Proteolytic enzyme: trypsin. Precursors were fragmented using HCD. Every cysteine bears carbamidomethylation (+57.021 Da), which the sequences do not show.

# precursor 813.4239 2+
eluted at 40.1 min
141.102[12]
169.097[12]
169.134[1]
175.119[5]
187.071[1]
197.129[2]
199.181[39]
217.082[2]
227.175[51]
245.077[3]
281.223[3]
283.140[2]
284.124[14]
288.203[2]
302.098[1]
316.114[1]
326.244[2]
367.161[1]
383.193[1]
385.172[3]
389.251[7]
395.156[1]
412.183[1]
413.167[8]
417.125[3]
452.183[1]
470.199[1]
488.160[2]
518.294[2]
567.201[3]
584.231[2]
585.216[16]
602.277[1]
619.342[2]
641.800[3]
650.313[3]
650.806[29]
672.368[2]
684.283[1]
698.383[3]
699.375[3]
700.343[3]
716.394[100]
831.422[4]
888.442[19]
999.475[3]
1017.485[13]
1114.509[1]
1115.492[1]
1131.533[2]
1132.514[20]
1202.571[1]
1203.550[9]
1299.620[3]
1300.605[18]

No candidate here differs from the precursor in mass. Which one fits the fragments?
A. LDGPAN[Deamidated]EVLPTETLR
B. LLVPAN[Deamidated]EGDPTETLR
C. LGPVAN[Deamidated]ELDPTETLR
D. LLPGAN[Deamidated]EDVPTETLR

Final answer: B, LLVPAN[Deamidated]EGDPTETLR.

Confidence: almost certain, 99%
Peak identities: 141.102 (PA-CO internal) | 169.097 (PA internal) | 169.134 (VP-CO internal) | 175.119 (y(1)) | 187.071 (AN[Deamidated] internal) | 197.129 (VP internal) | 199.181 (a(2)) | 217.082 (N[Deamidated]E-CO internal) | 227.175 (b(2)) | 245.077 (N[Deamidated]E internal) | 284.124 (PAN[Deamidated] internal) | 288.203 (y(2)) | 302.098 (N[Deamidated]EG internal) | 316.114 (AN[Deamidated]E internal) | 326.244 (b(3)) | 383.193 (VPAN[Deamidated] internal) | 389.251 (y(3)) | 413.167 (PAN[Deamidated]E internal) | 417.125 (N[Deamidated]EGD internal) | 518.294 (y(4)) | 585.216 (PAN[Deamidated]EGD internal) | 602.277 (y(11)++) | 619.342 (y(5)) | 641.800 (y(12)-H2O++) | 650.806 (y(12)++) | 698.383 (y(6)-H2O) | 699.375 (y(6)-NH3) | 700.343 (y(13)++) | 716.394 (y(6)) | 831.422 (y(7)) | 888.442 (y(8)) | 999.475 (y(9)-H2O) | 1017.485 (y(9)) | 1114.509 (y(10)-H2O) | 1115.492 (y(10)-NH3) | 1132.514 (y(10)) | 1203.550 (y(11)) | 1300.605 (y(12))